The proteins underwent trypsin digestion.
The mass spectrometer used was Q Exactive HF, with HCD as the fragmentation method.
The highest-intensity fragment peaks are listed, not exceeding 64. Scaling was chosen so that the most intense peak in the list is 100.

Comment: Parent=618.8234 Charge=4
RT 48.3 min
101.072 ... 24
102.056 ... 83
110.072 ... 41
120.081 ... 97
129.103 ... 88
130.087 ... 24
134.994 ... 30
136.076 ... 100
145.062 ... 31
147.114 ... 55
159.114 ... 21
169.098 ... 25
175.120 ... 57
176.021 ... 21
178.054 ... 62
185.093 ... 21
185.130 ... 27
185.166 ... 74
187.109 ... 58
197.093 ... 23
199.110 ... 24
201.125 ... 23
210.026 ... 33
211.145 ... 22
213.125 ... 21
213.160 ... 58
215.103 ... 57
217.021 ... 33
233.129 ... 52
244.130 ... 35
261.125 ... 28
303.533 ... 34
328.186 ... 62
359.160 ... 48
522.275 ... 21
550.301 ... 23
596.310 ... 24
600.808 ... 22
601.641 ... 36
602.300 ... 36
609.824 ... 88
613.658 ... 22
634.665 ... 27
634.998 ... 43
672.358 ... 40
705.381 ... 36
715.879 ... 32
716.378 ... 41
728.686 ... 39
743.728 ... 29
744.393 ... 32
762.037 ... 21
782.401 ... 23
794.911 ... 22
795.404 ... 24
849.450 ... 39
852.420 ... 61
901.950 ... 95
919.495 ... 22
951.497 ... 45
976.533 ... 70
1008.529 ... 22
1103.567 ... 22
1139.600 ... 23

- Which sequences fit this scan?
  SGVDVLVVDSAHGHHIDIVTM[Oxidation]VR (prob. 0.99)

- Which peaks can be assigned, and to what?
  901.95,y16++
609.82,y10-H2O++
328.19,int DVL
852.42,y15++
175.12,y1
359.16,b4
951.50,y17++
635.00,y17+++ isotope
110.07,imm H
716.38,y12++ isotope
672.36,y18+++
849.45,y7
601.64,y16+++
705.38,y19+++
244.13,b3
715.88,y12++
145.06,b2
743.73,y20+++
634.67,y17+++
550.30,y9++
794.91,y14++
919.50,y17-CH4SO++
522.28,y4

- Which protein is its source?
  Inosine-5'-monophosphate dehydrogenase (guaB, A0ABT6TR57, Cohnella hashimotonis), residues 241 to 263.

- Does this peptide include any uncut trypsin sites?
  The peptide contains none.

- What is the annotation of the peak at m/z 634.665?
  m/z 634.665 represents y17+++, namely the last 17 residues (VVDSAHGHHIDIVTMVR), charge 3+.

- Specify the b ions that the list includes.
  b2, b3 and b4.